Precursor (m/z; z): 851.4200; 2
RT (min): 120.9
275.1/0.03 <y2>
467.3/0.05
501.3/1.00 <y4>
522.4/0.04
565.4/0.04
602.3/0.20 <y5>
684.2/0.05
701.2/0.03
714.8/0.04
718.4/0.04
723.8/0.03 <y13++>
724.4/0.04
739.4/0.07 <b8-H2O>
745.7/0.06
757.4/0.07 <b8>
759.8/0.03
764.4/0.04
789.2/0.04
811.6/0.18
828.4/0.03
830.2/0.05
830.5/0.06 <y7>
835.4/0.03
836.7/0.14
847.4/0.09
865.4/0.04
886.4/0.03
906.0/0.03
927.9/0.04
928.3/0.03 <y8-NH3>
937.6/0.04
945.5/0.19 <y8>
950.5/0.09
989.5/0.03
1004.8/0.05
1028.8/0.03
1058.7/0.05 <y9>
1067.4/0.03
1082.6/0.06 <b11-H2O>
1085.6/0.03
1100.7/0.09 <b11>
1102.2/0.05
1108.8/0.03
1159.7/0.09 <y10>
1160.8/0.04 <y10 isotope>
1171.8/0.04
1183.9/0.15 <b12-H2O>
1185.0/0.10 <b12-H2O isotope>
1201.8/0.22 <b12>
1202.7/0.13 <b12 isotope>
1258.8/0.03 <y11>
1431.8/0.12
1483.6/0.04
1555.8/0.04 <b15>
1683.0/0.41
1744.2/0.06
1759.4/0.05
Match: LAAMGVTIDDLTPEQK (prob. 0.99)
Modifications: none
Theoretical neutral mass: 1700.8655 Da
Precursor error: -23.5 ppm
Explained intensity: 54%
Bonds covered: 10 of 15
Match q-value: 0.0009
Organism: Desulfonema magnum
Observed mass: 1700.825 Da
Stretches of unproven order: L1-A3, M4-G5, D10-L11, P13-E14

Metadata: The sample comes from Desulfonema magnum str. Montpellier. The sample: material: cells; medium: 4-hydroxybenzoate; extract: whole-cell lysate, in-solution tryptic digest (shotgun). The enzyme used for digestion was trypsin. MS/MS acquired on Bruker Daltonics amaZon series. Fragment tolerance: 0.5 m/z.